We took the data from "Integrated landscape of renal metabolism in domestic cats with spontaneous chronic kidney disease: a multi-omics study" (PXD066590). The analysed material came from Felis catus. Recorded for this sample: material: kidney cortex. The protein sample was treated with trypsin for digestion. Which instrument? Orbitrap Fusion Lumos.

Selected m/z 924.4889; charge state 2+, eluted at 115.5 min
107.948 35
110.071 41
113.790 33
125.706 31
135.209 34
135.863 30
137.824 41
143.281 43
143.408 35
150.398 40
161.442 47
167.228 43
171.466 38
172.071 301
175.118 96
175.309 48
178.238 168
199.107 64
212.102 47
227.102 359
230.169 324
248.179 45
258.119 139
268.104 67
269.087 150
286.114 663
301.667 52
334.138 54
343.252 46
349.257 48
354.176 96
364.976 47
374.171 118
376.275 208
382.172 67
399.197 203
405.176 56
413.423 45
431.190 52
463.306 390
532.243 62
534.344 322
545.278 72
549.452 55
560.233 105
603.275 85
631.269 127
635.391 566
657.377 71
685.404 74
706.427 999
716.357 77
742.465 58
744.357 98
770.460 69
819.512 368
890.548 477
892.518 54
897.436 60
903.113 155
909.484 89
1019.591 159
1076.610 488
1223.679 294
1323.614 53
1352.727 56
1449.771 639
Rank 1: NGNLPEFGEAIATASK[TMT6plex] [confident, 99%]
Calculated mass: 1846.9628 Da
Mass error: +0.3 ppm
Matched intensity: 77%
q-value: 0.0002
Matched peaks: b2 (172.071); internal-PE-CO (199.107); internal-PE (227.102); tag ion (230.169); a3 (258.119); b3-H2O (268.104); b3-NH3 (269.087); b3 (286.114); internal-EFG (334.138); internal-PEF (374.171); y1 (376.275); b4-NH3 (382.172); b4 (399.197); internal-FGEA (405.176); internal-PEFG (431.190); y2 (463.306); y3 (534.344); internal-PEFGE (560.233); internal-PEFGEA (631.269); y4 (635.391); y5 (706.427); y6 (819.512); y7 (890.548); y8 (1019.591); y9 (1076.610); y10 (1223.679); y11 (1352.727); y12 (1449.771)